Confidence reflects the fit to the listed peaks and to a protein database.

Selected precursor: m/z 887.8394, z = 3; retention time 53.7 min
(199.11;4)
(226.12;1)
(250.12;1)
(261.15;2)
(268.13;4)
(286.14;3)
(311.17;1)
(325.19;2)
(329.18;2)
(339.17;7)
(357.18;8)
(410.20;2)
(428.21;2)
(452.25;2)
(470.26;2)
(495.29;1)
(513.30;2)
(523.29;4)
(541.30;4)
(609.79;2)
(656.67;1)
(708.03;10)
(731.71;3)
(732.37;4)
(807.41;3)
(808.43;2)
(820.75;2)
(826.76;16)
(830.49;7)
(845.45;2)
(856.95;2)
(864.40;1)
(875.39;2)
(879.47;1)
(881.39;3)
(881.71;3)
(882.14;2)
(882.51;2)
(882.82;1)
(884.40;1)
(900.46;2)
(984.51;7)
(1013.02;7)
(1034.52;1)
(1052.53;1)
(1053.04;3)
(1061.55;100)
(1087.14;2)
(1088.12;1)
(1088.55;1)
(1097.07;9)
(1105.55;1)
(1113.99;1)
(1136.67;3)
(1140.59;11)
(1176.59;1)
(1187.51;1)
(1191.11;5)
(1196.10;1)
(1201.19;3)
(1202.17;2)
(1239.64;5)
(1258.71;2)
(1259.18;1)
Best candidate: GDVPTKRPPVLRAGVNTVTTLVENK
Confidence: tentative
Observed mass: 2660.496 Da
Fragment assignments: 261.15 y2, 830.49 y23+++, 1087.14 b21++, 1136.67 b22++, 1201.19 b23++, 1088.12 y20-NH3++

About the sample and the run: The biological source of the sample is Mus musculus. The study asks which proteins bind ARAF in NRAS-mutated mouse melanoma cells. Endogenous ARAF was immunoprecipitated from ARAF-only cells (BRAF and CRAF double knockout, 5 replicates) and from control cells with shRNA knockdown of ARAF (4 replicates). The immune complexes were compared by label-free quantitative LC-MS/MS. Sample details: strain: NRAS-mutated mouse melanoma cells; material: cultured melanoma cells; medium: HAM F-12 with 10% fetal bovine serum; extract: anti-ARAF immunoprecipitation, on-bead tryptic digest. Enzymatic digestion was performed using trypsin. Instrument: Q Exactive HF-X; fragmentation: HCD.